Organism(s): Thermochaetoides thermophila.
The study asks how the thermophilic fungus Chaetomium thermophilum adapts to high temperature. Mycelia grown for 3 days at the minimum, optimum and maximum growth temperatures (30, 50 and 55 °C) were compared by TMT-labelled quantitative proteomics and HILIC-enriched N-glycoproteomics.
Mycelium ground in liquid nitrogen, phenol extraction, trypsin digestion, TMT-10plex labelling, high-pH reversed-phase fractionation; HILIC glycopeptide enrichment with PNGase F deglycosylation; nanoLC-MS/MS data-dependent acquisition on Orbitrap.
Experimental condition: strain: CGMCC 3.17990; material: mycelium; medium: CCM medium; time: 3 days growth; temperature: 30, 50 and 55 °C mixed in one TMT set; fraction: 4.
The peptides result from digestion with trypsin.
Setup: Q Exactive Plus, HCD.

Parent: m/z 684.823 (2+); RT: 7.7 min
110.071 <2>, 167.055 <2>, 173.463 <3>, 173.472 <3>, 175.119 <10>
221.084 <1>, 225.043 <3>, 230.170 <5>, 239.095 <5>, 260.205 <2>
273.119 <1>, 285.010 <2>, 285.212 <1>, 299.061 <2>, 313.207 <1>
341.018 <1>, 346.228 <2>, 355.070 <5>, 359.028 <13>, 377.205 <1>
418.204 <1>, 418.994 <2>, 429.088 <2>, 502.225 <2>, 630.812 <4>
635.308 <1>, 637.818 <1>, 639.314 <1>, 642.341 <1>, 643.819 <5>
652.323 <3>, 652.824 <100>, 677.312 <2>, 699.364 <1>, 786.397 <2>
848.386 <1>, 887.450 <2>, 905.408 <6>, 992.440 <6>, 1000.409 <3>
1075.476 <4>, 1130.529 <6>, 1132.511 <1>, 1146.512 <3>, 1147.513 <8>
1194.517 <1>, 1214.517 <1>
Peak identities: y1 175.12, y4 418.20, y10 848.39, y11 905.41, y12 992.44, b1 377.21, b5 635.31, b12 1194.52, y2-NH3 273.12, y5-NH3 502.23, b6-CH4SO 642.34, b7-CH4SO 699.36, b8-CH4SO 786.40, b12-CH4SO 1130.53, prec-CH4SO++ 652.82, intact tag 230.17
Proposed peptide: [TMT6plex]-M[Oxidation]SGGGAGSTGADR, probability 0.90
PTMs: a TMT 6/10/11-plex tag on the N-terminus and oxidation on M1; Explained intensity: 62%; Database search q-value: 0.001; Observed mass: 1367.631 Da